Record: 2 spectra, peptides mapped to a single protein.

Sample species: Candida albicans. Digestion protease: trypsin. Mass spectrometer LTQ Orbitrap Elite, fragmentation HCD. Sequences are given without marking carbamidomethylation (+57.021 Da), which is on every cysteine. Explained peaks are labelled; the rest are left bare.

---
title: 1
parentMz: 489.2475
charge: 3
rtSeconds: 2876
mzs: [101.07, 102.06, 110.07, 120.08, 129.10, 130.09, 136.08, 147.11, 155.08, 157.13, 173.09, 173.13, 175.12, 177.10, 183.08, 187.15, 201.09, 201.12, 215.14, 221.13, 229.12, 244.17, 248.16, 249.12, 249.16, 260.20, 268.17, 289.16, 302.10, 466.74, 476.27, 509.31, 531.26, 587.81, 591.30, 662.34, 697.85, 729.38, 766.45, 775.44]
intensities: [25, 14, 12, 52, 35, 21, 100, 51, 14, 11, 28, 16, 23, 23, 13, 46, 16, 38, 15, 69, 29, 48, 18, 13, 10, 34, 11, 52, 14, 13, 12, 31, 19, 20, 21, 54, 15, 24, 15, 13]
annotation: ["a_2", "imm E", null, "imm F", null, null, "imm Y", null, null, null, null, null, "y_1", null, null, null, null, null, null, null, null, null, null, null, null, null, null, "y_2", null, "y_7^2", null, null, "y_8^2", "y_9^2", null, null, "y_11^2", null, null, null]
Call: AGYIEQRPFDNR - very high

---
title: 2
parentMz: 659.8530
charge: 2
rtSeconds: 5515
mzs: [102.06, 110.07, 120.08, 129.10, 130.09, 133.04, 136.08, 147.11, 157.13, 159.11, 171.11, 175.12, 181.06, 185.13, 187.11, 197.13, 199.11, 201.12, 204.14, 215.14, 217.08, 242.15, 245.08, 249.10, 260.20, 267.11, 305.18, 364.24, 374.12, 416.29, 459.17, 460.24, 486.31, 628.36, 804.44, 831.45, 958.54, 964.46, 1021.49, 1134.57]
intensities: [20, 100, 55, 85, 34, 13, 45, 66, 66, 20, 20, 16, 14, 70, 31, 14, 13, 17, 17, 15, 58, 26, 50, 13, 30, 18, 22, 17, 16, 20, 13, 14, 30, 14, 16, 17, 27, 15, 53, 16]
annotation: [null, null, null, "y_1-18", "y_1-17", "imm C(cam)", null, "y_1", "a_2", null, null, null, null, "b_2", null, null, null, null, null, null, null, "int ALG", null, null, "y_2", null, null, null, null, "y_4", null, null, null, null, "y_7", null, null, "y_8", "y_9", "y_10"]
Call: LALGCDCLGVIK - very high

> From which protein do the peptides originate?
Amine oxidase (AMO2, Q59KV5).

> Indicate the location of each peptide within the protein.
LALGCDCLGVIK (330-341), AGYIEQRPFDNR (500-511).

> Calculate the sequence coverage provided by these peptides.
Covered: 24 of 671 residues = 4%.